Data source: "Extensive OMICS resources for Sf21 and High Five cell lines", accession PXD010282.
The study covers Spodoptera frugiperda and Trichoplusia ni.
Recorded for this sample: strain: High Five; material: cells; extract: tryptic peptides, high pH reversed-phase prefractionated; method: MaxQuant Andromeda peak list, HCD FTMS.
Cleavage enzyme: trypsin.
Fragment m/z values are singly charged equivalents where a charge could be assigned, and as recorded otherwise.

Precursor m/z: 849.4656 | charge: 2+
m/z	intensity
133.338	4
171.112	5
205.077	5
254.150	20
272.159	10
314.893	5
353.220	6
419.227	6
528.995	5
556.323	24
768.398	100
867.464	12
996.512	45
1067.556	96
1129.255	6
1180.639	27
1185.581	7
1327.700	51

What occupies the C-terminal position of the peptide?
Arginine, symbol R.

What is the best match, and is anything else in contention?
VATVFLAEVPDVAGGPR
Certainty: 0.99

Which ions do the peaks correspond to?
mz,ion
556.323,y6
768.398,y8
867.464,y9
996.512,y10
1067.556,y11
1180.639,y12
1327.700,y13
171.112,b2
272.159,b3
254.150,b3-H2O
353.220,b4-H2O
419.227,int(ATVF)

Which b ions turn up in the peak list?
b2 and b3.